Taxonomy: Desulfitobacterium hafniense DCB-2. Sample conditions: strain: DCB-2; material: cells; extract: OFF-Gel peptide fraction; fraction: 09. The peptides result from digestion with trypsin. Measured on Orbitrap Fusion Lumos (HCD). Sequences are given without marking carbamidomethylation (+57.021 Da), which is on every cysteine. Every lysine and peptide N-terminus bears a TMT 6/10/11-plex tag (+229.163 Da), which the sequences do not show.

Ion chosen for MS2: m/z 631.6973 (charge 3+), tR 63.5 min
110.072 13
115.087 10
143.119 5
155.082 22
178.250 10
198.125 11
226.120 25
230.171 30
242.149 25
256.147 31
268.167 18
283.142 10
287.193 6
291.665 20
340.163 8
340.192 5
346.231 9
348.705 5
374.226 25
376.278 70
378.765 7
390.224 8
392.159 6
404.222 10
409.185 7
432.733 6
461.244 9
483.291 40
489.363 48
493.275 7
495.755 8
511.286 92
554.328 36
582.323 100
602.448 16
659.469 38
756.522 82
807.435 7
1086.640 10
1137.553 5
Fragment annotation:
110.072  imm. H
155.082  int. PG
198.125  int. PQ-CO
226.120  int. PQ
230.171  intact tag
256.147  b3++
268.167  int. PGL
283.142  int. PQG
287.193  b1
291.665  b4++
340.163  int. PQGG
340.192  b5++
346.231  a2
374.226  b2
376.278  y1
378.765  y5++
404.222  b6++
432.733  b7++
461.244  b8++
483.291  a3
489.363  y2
493.275  b3-H2O
495.755  b9-H2O++
511.286  b3
554.328  a4
582.323  b4
602.448  y3
659.469  y4
756.522  y5
807.435  b6
1086.640  y9
1137.553  b10
Assignment: GSHAPQGGSEPGLIK [0.99]
Modified residues: only the fixed ones; Matched intensity: 92%; Bonds covered: 13 of 14; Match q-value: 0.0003; Protein: YdjI (Dhaf_3078, B8G040); Location: 291-305; Species: Desulfitobacterium hafniense; Precursor neutral mass: 1892.070 Da; Residues whose order the peaks leave open: S9-E10